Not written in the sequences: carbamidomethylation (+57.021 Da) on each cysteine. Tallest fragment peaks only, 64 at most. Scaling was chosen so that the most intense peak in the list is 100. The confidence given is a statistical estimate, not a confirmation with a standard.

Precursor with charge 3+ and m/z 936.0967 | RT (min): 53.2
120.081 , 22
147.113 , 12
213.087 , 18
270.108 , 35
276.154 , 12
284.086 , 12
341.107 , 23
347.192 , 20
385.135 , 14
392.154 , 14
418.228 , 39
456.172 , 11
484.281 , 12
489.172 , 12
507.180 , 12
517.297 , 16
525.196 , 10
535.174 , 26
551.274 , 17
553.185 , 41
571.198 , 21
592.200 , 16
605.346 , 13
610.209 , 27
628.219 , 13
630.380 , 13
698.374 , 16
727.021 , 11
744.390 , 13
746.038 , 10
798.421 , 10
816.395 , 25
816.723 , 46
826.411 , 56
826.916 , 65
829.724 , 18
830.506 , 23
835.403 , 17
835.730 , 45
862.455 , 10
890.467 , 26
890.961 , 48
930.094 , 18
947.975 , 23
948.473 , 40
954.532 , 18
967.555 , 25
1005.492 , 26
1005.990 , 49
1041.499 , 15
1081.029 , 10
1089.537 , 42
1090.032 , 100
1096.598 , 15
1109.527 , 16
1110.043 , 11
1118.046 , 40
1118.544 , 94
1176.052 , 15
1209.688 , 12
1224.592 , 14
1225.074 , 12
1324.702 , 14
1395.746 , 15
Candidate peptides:
  EGDGPDGPADDGAGAQ(+0.98)ADLEHSLLVAAEK | 0.90
  EGDGPDGPADDGAGAQADLEHSLLVAAEK as its M+1 isotope | 0.05
Either deamidation, or the instrument picked a heavier isotope.
Formula: C116H180N32O49; Theoretical neutral mass: 2805.2577 Da; Error: +3.8 ppm; Intensity explained: 66%; Source protein: Pro-opiomelanocortin (POMC, P01189); Protein positions: 187-215; Precursor neutral mass: 2805.268 Da; Order taken from the database: E1-D3, A15-Q16, S22-L23
Explained peaks for the leading candidate:
120.081 , 22 [?]
147.113 , 12 [y1]
213.087 , 18 [int(PD)]
270.108 , 35 [int(DGP)]
276.154 , 12 [y2]
284.086 , 12 [b3-H2O]
341.107 , 23 [b4-H2O]
347.192 , 20 [y3]
385.135 , 14 [int(DGPD)]
392.154 , 14 [?]
418.228 , 39 [y4]
456.172 , 11 [b5]
484.281 , 12 [y9 2+]
489.172 , 12 [?]
507.180 , 12 [?]
517.297 , 16 [y5]
525.196 , 10 [?]
535.174 , 26 [?]
551.274 , 17 [?]
553.185 , 41 [b6-H2O]
571.198 , 21 [b6]
592.200 , 16 [?]
605.346 , 13 [y11 2+]
610.209 , 27 [b7-H2O]
628.219 , 13 [b7]
630.380 , 13 [y6]
698.374 , 16 [y13 2+]
727.021 , 11 [?]
744.390 , 13 [?]
746.038 , 10 [?]
798.421 , 10 [y15 2+]
816.395 , 25 [?]
816.723 , 46 [?]
826.411 , 56 [?]
826.916 , 65 [y16 2+]
829.724 , 18 [?]
830.506 , 23 [y8]
835.403 , 17 [?]
835.730 , 45 [y26 3+]
862.455 , 10 [y17 2+]
890.467 , 26 [?]
890.961 , 48 [y18 2+]
930.094 , 18 [precursor-H2O 3+]
947.975 , 23 [?]
948.473 , 40 [y19 2+]
954.532 , 18 [?]
967.555 , 25 [y9]
1005.492 , 26 [?]
1005.990 , 49 [y20 2+]
1041.499 , 15 [y21 2+]
1081.029 , 10 [y22-H2O 2+]
1089.537 , 42 [?]
1090.032 , 100 [y22 2+]
1096.598 , 15 [y10]
1109.527 , 16 [y23-H2O 2+]
1110.043 , 11 [?]
1118.046 , 40 [?]
1118.544 , 94 [y23 2+]
1176.052 , 15 [y24 2+]
1209.688 , 12 [y11]
1224.592 , 14 [y25 2+]
1225.074 , 12 [?]
1324.702 , 14 [y12]
1395.746 , 15 [y13]

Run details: Taxonomy: Homo sapiens. Protein cleavage by trypsin. Ions fragmented via HCD.